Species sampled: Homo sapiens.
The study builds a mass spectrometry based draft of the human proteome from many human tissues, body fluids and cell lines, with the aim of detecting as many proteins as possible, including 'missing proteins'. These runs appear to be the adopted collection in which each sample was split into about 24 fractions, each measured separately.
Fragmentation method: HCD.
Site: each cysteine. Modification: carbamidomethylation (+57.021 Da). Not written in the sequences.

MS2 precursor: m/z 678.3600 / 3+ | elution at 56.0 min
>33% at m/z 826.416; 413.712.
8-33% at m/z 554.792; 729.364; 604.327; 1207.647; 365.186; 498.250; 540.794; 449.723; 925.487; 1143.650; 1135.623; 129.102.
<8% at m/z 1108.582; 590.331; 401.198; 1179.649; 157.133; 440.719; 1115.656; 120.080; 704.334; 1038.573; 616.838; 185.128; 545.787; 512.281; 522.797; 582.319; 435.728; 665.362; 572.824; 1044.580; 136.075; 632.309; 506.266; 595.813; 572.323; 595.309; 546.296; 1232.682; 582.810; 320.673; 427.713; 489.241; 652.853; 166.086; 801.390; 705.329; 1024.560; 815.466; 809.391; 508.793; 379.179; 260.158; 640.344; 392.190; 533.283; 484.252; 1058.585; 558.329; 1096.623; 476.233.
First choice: (ac)-M(ox)RKETPPPLVPPAAREW - near certain, 99%
Molecular formula: C92H145N25O25S
Mass error: +0.9 ppm
Share of listed intensity explained: 80%
Bonds covered: 8 of 16
From protein: Methylosome protein WDR77 (WDR77, Q9BQA1)
Location: 1-17
Organism: Homo sapiens
Marked peaks: 632.309: y5; 729.364: y6; 365.186: y6^2; 826.416: y7; 413.712: y7^2; 925.487: y8; 1038.573: y9; 1135.623: y10; 1232.682: y11; 616.838: y11^2; 665.362: y12^2; 704.334: b5; 801.390: b6; 401.198: b6^2; 449.723: b7^2; 498.250: b8^2; 1108.582: b9; 554.792: b9^2; 1207.647: b10; 604.327: b10^2; 652.853: b11^2; 809.391: y7-NH3; 640.344: b5-CH4SO; 392.190: b6-H2O^2; 440.719: b7-H2O^2; 489.241: b8-H2O^2; 1044.580: b9-CH4SO; 545.787: b9-H2O^2; 1143.650: b10-CH4SO; 595.813: b10-NH3^2; 1179.649: a10